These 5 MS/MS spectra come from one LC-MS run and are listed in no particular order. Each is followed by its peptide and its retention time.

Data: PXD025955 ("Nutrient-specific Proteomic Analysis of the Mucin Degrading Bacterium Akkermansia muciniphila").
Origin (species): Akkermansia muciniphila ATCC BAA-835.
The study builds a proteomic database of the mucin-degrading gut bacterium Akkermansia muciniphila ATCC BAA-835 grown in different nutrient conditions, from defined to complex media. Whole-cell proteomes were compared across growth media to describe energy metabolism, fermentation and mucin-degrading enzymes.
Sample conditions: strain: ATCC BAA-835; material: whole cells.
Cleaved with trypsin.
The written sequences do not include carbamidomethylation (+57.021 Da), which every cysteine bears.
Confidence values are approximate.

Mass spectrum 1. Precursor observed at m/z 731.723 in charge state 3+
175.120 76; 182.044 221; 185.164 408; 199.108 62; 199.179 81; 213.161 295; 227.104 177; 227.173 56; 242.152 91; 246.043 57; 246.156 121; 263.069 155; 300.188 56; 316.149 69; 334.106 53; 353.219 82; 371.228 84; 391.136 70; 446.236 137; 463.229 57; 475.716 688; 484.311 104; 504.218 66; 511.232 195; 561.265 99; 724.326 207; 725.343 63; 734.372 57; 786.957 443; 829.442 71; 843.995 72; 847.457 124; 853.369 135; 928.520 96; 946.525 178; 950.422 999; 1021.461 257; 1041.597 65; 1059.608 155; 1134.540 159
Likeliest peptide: VLSAIFTDVIIAPEYDAEAR
Chance of being right: 99%
Lower-ranked matches: none
Fragment assignments: 175.120 y1, 185.164 a2, 199.108 int(PE-CO), 199.179 int(II-CO), 213.161 b2, 227.104 int(PE), 227.173 int(II), 246.156 y2, 300.188 b3, 316.149 int(TDV), 353.219 b4-H2O, 371.228 b4, 446.236 y4, 475.716 y8++, 484.311 b5, 511.232 y9++, 561.265 y5, 724.326 y6, 829.442 b8-H2O, 847.457 b8, 853.369 y7, 928.520 b9-H2O, 946.525 b9, 950.422 y8, 1021.461 y9, 1041.597 b10-H2O, 1059.608 b10, 1134.540 y10
Retention time: 27.7 min

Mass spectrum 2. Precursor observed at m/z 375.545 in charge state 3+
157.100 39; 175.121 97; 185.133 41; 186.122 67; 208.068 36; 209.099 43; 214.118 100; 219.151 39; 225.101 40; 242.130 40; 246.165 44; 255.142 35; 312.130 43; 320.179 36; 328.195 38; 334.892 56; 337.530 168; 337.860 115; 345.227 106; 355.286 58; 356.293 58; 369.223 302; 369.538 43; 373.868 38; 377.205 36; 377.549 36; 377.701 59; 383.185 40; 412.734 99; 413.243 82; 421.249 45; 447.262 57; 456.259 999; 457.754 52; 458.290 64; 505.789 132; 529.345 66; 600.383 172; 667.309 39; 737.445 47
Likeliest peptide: GGVSSHAALVAR
Chance of being right: 99%
Lower-ranked matches: none
Fragment assignments: 175.121 y1, 186.122 a3, 214.118 b3, 312.130 int(SSH), 328.195 y3-NH3, 337.530 y10+++, 345.227 y3, 369.223 y7++, 369.538 parent-H2O+++, 412.734 y8++, 456.259 y9++, 505.789 y10++, 529.345 y5, 600.383 y6, 667.309 b8, 737.445 y7
Retention time: 12.5 min

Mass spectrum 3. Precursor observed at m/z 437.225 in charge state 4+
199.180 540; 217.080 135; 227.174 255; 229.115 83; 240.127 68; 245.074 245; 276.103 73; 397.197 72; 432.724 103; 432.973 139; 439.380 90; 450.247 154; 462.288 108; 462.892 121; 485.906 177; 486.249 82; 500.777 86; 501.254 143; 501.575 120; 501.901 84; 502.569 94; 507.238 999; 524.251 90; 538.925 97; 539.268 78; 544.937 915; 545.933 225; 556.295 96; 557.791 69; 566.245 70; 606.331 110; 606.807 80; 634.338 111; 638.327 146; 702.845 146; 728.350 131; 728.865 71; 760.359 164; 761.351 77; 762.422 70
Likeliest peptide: ILDEM(ox)QTHKGDTTLK
Chance of being right: 99%
Lower-ranked matches: none
Fragment assignments: 199.180 a2, 217.080 int(DT), 227.174 b2, 245.074 int(DE), 432.724 parent-H2O++++, 432.973 parent-NH3++++, 450.247 y8++, 462.288 y4, 500.777 y9++, 507.238 y13+++, 544.937 y14+++, 556.295 y10-NH3++, 634.338 y6, 638.327 y11++, 702.845 y12++, 728.350 y13-CH4SO++, 760.359 y13++, 762.422 y7
Retention time: 12.3 min

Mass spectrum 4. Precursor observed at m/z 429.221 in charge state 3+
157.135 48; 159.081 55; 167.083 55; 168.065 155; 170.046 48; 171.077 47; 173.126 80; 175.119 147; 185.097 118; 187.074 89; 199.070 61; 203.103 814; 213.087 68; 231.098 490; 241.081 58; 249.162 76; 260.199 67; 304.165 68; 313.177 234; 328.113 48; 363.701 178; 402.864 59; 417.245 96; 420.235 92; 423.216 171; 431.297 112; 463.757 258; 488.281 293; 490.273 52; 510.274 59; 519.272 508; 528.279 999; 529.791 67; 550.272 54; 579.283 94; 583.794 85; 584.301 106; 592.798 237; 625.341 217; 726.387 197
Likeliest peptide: TEESLTHAIER
Chance of being right: 99%
Lower-ranked matches: none
Fragment assignments: 175.119 y1, 203.103 a2, 213.087 b2-H2O, 231.098 b2, 304.165 y2, 313.177 y5++, 363.701 y6++, 417.245 y3, 420.235 y7++, 423.216 parent-H2O+++, 463.757 y8++, 488.281 y4, 519.272 y9-H2O++, 528.279 y9++, 583.794 y10-H2O++, 592.798 y10++, 625.341 y5, 726.387 y6
Retention time: 14.8 min

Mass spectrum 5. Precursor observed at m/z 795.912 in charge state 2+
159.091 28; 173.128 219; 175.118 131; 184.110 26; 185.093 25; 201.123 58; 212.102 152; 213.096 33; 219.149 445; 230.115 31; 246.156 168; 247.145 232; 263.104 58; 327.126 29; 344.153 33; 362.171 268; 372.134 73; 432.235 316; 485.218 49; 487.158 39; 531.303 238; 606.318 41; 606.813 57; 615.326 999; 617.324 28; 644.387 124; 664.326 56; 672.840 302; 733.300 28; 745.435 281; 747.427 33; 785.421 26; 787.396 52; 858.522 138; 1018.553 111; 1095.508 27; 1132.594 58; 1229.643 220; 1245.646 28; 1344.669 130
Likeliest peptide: VFDPNCLTIVWAR
Chance of being right: 99%
Lower-ranked matches: none
Fragment assignments: 159.091 immonium W, 175.118 y1, 184.110 int(PN-CO), 212.102 int(PN), 219.149 a2, 246.156 y2, 247.145 b2, 263.104 int(FD), 362.171 b3, 372.134 int(PNC), 432.235 y3, 485.218 int(PNCL), 487.158 int(DPNC), 531.303 y4, 606.318 y10-H2O++, 606.813 y10-NH3++, 615.326 y10++, 644.387 y5, 664.326 y11-NH3++, 672.840 y11++, 733.300 b6, 745.435 y6, 787.396 parent-NH3++, 858.522 y7, 1018.553 y8, 1132.594 y9, 1229.643 y10, 1344.669 y11
Retention time: 25.3 min